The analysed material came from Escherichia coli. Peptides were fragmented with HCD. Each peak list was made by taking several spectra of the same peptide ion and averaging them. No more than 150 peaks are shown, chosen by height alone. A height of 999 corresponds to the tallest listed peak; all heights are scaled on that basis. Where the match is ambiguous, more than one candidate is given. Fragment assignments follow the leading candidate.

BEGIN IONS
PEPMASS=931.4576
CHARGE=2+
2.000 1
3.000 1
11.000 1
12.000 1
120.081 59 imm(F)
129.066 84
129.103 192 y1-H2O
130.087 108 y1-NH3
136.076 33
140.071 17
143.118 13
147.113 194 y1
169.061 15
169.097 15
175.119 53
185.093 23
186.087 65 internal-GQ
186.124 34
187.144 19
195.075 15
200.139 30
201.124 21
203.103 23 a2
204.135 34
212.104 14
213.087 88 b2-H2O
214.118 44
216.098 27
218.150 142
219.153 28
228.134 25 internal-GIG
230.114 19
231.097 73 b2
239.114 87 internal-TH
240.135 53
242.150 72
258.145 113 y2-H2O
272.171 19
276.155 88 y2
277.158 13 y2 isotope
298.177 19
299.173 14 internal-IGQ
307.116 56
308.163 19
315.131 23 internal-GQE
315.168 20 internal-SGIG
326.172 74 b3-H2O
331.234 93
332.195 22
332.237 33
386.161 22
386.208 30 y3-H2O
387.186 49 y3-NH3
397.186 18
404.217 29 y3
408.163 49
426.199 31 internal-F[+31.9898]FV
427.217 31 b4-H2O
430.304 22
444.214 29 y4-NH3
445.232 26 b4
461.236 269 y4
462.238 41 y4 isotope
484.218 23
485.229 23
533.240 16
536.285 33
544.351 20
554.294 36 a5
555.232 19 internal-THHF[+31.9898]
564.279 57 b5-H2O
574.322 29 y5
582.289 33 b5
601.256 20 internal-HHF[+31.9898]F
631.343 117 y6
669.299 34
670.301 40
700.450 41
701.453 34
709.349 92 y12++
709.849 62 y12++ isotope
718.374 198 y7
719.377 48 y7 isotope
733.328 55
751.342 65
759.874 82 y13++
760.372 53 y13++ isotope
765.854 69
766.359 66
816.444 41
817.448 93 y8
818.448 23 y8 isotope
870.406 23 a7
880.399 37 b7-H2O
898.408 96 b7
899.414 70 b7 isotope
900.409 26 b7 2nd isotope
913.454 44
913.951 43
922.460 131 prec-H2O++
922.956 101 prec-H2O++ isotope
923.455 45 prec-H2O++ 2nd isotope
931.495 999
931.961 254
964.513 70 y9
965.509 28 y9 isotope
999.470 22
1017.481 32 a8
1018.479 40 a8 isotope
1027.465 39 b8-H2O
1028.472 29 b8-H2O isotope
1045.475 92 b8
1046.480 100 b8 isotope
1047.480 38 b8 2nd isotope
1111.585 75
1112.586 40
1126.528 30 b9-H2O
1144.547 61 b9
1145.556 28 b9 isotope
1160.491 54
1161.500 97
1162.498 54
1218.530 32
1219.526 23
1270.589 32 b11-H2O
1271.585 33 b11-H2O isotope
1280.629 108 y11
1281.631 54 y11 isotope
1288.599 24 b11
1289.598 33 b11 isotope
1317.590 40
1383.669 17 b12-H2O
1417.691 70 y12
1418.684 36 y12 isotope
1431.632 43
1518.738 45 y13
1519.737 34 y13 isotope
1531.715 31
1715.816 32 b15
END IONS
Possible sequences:
1) ETITHHF[+31.9898]FVSGIGQEK [0.99]
Mods: dioxidation on F7; Formula: C83H124N22O27; Theoretical neutral mass: 1860.9006 Da; Matched intensity: 55%; Residues the ladder does not order: E1-T2, H6-F7